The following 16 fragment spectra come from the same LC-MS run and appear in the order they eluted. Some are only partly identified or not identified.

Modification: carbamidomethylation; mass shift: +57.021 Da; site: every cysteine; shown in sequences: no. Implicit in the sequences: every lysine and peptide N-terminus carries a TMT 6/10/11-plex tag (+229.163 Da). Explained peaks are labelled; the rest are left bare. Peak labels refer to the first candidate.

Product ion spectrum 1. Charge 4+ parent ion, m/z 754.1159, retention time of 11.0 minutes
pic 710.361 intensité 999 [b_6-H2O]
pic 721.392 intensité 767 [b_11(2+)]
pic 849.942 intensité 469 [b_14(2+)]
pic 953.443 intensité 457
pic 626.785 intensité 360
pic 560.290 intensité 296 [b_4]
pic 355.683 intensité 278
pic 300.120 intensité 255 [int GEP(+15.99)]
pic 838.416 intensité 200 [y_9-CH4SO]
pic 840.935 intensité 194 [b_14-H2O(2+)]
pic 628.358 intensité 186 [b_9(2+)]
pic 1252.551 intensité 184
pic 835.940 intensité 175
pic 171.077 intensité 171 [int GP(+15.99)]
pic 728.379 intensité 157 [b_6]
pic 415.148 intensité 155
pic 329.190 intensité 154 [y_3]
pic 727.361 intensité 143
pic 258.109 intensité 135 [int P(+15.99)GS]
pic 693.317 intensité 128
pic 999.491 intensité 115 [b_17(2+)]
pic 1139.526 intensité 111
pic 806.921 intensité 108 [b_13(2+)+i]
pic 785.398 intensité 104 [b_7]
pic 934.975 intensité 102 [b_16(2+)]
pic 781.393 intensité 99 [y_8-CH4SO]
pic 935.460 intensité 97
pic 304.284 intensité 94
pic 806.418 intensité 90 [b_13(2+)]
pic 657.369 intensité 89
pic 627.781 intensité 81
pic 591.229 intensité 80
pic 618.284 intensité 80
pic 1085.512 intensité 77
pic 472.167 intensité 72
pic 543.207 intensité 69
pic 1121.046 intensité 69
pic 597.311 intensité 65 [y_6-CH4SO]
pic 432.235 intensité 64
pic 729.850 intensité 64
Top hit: GDTGPAGP(+15.99)KGEP(+15.99)GSP(+15.99)GENGAP(+15.99)GQM(+15.99)GPR
Assignment confidence: very low

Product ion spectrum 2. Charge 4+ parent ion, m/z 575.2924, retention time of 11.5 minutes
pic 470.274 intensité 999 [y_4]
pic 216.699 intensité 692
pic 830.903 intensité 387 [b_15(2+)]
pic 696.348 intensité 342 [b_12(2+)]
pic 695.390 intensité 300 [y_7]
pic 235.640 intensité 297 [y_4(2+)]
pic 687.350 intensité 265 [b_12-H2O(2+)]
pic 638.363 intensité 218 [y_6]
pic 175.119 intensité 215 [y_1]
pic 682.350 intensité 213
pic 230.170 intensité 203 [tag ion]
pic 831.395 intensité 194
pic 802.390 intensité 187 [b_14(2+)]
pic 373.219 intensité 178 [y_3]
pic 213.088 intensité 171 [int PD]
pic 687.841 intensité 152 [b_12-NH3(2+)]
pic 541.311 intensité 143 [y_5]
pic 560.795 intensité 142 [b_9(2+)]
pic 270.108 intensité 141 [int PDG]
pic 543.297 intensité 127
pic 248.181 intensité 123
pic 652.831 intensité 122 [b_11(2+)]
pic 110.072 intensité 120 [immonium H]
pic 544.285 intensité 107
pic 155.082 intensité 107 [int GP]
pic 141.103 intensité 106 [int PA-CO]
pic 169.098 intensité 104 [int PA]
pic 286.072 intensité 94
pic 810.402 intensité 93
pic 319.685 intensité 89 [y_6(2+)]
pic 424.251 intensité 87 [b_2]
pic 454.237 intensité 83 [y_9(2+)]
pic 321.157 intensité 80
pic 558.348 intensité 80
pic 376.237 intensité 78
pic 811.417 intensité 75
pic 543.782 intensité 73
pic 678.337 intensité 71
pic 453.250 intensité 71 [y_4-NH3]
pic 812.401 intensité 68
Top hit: GHAGGQ(+0.98)RPEPSSPDGPAPPTR
Assignment confidence: fairly high
Chemical formula: C94[13C]4H153N30[15N]O33
Error: +2.3 ppm
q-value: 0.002
Organism: Rattus norvegicus
Residues the ladder does not order: G1-H2, A3-E9, P10-S11, P13-D14, P19-T20

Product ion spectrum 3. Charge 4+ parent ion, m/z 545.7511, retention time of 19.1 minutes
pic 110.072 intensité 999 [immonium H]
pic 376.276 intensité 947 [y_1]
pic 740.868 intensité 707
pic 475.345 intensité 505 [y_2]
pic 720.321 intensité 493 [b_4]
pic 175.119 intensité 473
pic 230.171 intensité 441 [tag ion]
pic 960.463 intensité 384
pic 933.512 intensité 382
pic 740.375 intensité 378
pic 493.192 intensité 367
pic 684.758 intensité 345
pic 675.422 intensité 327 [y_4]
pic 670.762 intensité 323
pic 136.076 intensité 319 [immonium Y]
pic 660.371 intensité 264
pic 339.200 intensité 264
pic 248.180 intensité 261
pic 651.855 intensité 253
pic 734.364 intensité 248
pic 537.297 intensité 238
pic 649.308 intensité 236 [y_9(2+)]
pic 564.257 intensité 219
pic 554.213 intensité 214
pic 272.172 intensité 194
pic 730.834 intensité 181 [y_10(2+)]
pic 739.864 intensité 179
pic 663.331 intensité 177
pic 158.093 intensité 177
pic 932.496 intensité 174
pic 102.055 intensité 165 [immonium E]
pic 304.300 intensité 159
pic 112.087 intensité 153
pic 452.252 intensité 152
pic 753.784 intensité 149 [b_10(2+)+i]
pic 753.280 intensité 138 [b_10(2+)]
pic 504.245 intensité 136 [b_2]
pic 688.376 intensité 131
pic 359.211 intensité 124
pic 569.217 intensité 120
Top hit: CNTDYSDCTHEAVK, carrying a sodium ion in place of a proton (+21.982 Da) at an undetermined site
Assignment confidence: low

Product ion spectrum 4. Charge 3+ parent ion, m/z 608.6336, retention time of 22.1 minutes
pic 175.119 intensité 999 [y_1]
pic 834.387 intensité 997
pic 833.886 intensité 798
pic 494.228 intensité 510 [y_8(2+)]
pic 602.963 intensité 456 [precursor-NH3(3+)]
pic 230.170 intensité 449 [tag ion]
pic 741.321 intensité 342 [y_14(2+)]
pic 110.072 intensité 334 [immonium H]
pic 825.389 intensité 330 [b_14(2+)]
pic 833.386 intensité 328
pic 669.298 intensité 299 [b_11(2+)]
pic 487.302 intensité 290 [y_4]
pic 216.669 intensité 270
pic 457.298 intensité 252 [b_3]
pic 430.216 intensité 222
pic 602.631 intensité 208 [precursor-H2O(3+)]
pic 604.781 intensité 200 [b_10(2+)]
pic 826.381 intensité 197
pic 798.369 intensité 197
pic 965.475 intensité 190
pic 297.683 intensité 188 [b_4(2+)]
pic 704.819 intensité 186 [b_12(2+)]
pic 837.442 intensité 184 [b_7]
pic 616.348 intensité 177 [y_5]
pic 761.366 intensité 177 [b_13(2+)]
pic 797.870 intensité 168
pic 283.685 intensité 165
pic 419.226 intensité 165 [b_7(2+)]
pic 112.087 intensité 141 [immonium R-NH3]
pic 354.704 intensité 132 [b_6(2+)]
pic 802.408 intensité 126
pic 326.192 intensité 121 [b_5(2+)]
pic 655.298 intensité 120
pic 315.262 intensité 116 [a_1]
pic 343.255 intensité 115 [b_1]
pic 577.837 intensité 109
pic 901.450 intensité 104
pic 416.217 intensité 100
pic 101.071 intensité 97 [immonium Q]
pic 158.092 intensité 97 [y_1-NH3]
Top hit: IGGHGGEYGEEALQR with a sodium ion in place of a proton (+21.982 Da) (unlocalised)
Assignment confidence: fairly high

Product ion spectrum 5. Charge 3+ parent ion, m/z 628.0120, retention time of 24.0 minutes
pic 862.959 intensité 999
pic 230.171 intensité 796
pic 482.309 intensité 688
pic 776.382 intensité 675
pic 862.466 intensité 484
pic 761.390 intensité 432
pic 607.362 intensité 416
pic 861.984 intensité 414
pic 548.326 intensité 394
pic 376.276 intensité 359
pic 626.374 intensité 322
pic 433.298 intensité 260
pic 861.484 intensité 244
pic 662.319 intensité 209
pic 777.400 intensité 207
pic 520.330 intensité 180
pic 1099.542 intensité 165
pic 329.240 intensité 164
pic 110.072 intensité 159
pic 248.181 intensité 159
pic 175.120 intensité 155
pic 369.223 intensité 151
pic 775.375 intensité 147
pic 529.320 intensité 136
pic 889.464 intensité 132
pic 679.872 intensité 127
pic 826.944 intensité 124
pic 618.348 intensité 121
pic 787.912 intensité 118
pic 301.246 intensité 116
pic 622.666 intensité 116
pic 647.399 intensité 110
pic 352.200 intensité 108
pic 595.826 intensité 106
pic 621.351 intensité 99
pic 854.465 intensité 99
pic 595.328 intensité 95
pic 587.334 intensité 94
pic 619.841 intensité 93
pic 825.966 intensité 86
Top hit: no peptide assigned

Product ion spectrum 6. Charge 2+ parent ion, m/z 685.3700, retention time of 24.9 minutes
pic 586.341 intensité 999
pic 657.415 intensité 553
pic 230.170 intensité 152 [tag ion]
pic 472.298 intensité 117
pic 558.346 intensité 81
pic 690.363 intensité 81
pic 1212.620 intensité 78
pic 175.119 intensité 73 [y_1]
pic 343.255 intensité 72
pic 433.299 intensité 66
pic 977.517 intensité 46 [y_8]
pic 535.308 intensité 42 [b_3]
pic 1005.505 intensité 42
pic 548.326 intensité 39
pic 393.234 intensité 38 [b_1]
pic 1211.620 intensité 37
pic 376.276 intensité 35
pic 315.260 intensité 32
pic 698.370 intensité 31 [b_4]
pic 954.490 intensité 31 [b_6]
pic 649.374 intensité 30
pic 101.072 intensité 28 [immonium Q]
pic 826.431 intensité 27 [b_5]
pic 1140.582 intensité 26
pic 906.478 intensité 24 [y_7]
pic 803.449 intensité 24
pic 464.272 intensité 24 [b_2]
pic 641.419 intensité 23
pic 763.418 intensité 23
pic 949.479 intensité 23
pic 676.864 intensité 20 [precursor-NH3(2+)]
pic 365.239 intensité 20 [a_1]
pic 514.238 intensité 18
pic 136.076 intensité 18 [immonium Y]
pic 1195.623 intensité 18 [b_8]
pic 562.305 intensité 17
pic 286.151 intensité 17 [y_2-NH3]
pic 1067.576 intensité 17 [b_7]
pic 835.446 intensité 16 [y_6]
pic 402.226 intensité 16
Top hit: YAAYQQLQR
Assignment confidence: fairly high
Chemical formula: C59[13C]4H97N16[15N]O17
Error: -7.2 ppm
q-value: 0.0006
Organism: Rattus norvegicus
Residues the ladder does not order: none

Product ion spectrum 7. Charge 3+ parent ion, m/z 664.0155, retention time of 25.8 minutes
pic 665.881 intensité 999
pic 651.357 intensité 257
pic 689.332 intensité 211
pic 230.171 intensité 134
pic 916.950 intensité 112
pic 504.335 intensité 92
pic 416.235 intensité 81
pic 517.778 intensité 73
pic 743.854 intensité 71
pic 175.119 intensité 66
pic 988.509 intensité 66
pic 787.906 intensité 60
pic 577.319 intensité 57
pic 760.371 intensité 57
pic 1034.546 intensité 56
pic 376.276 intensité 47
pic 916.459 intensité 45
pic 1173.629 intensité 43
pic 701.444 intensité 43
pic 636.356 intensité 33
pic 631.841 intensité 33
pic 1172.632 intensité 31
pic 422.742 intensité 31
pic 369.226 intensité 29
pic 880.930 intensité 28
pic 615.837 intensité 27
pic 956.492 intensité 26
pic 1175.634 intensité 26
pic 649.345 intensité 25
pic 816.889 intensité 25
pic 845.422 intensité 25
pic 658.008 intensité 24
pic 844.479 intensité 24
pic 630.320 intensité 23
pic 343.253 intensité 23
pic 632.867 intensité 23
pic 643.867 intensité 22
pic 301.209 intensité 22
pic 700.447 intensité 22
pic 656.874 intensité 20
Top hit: unknown

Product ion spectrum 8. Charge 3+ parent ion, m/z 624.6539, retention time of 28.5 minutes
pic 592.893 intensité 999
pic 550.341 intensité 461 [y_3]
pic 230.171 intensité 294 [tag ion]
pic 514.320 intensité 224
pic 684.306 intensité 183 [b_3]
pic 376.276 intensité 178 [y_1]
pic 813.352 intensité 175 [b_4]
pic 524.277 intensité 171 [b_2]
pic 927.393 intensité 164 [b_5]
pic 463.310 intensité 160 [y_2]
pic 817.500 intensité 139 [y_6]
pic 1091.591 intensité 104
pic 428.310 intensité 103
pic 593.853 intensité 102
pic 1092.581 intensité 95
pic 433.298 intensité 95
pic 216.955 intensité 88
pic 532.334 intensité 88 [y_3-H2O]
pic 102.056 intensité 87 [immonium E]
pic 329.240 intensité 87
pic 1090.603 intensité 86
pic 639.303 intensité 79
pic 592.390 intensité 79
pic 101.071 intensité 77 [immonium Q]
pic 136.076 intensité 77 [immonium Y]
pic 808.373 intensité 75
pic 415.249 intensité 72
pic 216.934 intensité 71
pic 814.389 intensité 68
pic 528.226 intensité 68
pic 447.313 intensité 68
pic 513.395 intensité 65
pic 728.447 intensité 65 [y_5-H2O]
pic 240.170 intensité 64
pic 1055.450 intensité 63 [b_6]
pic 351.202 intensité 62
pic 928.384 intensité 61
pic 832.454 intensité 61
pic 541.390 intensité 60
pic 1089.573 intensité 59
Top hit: YMCENQAT(-18.01)ISSK
Assignment confidence: medium
Alternative assignments: YMCENQATIS(-18.01)SK (very low)
Positional isomers that this scan does not fully resolve.
Organism: Rattus norvegicus

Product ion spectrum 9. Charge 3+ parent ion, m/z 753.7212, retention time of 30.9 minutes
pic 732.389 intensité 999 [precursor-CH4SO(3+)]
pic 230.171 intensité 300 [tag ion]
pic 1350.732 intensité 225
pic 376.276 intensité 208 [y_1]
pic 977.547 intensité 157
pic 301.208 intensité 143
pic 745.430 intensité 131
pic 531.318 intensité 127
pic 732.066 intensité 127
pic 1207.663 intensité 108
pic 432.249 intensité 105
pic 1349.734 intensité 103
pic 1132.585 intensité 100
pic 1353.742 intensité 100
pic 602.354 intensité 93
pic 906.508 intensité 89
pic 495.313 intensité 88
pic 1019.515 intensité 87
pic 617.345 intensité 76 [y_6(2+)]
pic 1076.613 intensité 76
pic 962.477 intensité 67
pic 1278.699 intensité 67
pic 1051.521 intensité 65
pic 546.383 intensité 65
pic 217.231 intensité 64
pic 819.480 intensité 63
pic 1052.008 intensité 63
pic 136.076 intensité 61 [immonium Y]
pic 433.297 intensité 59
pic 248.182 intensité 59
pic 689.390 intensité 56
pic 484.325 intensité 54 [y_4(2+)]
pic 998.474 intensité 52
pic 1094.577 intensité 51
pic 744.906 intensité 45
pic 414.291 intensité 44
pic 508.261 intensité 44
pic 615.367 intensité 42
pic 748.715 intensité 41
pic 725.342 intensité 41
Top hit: YLM(+15.99)EEDEDAYKK, carrying a sodium ion in place of a proton (+21.982 Da) at an undetermined site
Assignment confidence: low

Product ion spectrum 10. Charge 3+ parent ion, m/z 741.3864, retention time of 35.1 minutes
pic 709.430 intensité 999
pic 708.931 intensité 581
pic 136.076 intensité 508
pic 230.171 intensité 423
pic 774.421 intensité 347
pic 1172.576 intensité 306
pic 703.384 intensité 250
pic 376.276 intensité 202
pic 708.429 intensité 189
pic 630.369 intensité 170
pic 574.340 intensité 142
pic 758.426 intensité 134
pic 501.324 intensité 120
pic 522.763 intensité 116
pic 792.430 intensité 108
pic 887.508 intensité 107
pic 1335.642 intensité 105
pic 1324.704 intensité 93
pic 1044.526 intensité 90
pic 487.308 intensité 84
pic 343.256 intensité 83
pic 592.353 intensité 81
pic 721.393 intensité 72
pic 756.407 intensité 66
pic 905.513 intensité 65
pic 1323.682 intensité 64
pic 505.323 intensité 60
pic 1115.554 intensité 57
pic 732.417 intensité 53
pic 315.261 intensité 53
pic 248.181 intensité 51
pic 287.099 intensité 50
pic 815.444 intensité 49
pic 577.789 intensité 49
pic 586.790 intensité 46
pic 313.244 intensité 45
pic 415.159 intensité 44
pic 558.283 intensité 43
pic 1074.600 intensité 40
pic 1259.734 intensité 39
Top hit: no confident match

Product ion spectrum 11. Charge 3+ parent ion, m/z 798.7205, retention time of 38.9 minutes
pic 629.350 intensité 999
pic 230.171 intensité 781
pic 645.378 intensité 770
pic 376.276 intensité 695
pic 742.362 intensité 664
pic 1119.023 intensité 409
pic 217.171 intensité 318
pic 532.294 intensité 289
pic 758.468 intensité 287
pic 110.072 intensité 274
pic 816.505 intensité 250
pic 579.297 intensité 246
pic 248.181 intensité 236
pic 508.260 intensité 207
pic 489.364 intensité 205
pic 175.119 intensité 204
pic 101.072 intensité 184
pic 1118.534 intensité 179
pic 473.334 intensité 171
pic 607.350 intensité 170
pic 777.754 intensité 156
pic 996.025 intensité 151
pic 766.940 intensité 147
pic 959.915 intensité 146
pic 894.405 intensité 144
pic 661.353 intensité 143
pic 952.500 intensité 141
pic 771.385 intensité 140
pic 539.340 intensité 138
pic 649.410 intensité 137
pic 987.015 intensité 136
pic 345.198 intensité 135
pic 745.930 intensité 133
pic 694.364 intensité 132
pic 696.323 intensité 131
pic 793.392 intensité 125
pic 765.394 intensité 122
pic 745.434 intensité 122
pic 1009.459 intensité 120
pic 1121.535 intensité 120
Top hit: no confident match

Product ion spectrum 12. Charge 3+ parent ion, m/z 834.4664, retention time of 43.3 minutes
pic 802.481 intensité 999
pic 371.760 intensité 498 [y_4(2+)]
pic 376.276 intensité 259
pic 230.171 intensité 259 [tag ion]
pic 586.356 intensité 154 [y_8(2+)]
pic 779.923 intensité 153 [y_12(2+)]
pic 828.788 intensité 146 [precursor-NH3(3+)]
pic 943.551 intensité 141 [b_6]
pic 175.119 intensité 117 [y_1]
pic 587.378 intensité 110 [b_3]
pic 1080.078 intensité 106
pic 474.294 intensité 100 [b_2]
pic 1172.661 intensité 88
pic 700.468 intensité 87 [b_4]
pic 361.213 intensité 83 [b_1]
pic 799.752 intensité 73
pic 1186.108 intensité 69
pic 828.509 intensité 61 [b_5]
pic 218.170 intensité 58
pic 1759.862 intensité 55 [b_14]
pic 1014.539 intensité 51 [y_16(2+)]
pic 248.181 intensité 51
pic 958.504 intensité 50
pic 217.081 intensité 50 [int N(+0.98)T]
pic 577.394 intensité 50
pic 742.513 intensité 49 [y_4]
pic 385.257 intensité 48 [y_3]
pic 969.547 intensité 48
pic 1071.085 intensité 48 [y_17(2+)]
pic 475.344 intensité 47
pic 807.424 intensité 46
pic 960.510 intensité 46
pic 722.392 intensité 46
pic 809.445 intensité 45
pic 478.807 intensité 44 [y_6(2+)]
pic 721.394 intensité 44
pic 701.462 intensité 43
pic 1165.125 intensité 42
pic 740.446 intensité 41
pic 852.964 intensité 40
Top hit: MILIQDGSQN(+0.98)TNVDKPLR
Assignment confidence: medium
Alternative assignments: MILIQDGSQNTN(+0.98)VDKPLR (very low); MILIQDGSQ(+0.98)NTNVDKPLR (very low)
Positional isomers that this scan does not fully resolve.
Organism: Rattus norvegicus

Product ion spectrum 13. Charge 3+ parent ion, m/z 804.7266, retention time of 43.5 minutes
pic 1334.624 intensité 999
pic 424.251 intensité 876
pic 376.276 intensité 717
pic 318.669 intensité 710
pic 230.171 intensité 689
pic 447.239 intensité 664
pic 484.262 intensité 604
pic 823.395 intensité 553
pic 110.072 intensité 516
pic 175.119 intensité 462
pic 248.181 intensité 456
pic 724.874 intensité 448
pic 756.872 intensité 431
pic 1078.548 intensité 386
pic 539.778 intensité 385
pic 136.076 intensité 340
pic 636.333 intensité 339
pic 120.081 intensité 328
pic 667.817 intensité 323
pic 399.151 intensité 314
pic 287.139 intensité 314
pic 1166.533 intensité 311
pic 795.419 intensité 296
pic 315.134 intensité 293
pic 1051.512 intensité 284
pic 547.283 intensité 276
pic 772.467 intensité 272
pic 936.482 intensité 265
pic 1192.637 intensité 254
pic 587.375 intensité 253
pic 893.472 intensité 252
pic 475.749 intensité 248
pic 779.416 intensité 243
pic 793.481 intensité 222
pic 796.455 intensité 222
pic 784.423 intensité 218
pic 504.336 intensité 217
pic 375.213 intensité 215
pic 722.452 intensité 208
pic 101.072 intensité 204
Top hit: unknown

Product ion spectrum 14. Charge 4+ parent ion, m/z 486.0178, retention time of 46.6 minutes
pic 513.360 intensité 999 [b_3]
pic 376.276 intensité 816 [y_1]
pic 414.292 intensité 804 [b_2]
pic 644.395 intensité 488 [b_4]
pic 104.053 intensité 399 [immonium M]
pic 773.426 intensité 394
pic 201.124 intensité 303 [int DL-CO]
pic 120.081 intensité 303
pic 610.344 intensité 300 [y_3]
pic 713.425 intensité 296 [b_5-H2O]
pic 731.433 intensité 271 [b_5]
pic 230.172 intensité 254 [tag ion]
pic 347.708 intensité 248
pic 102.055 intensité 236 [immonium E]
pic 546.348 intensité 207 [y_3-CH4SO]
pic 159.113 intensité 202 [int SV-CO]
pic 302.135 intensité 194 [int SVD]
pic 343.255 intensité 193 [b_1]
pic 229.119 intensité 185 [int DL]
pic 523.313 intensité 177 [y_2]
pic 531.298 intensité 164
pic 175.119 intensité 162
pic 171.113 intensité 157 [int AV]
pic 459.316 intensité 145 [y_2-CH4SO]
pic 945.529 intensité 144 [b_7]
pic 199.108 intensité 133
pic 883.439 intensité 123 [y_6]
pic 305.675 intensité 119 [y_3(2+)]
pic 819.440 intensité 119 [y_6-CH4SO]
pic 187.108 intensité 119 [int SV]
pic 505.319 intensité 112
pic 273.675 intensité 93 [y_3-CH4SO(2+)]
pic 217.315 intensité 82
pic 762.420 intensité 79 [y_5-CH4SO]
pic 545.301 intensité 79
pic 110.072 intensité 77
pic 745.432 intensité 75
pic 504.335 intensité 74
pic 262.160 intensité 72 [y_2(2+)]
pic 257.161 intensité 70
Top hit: LAVMSVDLGSESM(+15.99)K
Assignment confidence: high
Chemical formula: C77[13C]8H147N17[15N]2O27S2
Error: +2.9 ppm
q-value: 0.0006
Organism: Rattus norvegicus
Residues the ladder does not order: V6-D7, G9-E11

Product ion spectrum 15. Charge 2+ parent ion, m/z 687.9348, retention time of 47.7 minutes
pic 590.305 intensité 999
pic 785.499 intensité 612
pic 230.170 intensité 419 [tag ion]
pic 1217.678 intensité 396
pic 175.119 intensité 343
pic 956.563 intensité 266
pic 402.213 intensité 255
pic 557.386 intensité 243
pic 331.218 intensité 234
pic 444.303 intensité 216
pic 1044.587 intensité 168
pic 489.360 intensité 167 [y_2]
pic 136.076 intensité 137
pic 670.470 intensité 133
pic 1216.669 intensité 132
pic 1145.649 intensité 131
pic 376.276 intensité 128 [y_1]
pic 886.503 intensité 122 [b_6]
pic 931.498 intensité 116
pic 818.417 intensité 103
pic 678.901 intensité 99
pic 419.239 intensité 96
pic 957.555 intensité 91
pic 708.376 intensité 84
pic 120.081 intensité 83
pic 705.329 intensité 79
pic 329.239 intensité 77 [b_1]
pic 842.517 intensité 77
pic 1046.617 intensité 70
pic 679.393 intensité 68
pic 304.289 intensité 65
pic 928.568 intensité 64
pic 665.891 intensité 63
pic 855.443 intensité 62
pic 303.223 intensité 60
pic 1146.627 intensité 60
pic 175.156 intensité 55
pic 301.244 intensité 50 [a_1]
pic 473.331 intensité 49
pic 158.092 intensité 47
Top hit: VSLLQ(+0.98)DLK
Assignment confidence: low
Alternative assignments: LSVLEDLK (very low)
More than one peptide fits the precursor and some of the fragments.

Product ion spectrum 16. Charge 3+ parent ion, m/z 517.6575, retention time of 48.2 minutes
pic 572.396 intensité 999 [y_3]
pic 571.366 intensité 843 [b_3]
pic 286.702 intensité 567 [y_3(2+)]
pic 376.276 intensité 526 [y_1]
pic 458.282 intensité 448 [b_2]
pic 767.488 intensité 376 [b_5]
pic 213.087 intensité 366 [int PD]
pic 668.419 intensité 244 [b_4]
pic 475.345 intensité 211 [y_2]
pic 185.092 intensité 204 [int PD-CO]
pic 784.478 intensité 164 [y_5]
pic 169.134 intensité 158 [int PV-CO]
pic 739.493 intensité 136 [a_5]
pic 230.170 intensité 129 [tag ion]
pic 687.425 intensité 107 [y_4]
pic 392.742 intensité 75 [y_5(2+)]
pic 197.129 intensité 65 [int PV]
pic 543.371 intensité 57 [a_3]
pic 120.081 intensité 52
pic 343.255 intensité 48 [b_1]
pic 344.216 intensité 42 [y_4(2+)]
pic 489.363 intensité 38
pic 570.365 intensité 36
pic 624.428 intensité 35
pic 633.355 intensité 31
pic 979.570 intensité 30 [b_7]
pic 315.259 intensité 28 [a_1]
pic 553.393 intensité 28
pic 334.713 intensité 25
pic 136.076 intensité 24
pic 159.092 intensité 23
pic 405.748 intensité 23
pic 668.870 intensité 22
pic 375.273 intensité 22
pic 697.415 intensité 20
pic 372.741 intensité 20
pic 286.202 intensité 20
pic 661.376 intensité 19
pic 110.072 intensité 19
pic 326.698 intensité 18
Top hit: LDIPVPDPVK
Assignment confidence: high
Chemical formula: C67[13C]8H125N13[15N]2O19
Error: +1.4 ppm
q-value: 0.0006
Organism: Rattus norvegicus
Residues the ladder does not order: none

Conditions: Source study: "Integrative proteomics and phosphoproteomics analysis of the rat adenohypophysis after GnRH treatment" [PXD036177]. The sample originates from Rattus norvegicus. Experimental condition: material: adenohypophysis; multiplexed conditions: negative control and GnRH (gonadorelin) treated. Proteolysis: trypsin. Acquired on Q Exactive HF with HCD.